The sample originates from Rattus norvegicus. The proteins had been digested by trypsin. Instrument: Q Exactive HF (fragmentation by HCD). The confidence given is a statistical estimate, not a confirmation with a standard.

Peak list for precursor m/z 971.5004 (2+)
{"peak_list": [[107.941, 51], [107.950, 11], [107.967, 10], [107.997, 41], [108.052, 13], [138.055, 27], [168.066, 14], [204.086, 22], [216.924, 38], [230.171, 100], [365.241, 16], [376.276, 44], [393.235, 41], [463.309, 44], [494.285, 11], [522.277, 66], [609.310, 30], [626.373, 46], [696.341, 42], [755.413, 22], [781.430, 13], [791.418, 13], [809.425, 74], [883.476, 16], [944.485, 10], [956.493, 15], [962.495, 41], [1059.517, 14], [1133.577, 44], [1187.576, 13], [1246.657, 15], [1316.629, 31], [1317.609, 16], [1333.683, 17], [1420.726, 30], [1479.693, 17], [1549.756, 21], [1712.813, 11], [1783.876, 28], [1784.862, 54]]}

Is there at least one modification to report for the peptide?
Yes, as follows: a TMT 6/10/11-plex tag on the N-terminus and a TMT 6/10/11-plex tag on K12.

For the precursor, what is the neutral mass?
In daltons, 1940.986, from (m/z − 1.00728) × 2.

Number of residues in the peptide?
The peptide has 12 residues.

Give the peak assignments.
whole tag: 230.171
b5: 809.425
b2: 522.277
y3: 626.373
y2: 463.309
y1: 376.276
y7: 1133.577
b4: 696.341
b1: 393.235
precursor-H2O++: 962.495
b9: 1316.629
y10: 1420.726
b3: 609.310
y4: 755.413
y11: 1549.756
b10: 1479.693
y9: 1333.683
y5: 883.476
a1: 365.241
y8: 1246.657
b7: 1059.517
b8: 1187.576
b5-H2O: 791.418
a5: 781.430
a2: 494.285

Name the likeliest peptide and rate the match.
#1 [TMT6plex]-YESSLYSQEYSK[TMT6plex] (0.99)

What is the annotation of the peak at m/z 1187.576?
The peak at m/z 1187.576 comes from b8, that is, the first 8 residues (YESSLYSQ), charge 1+.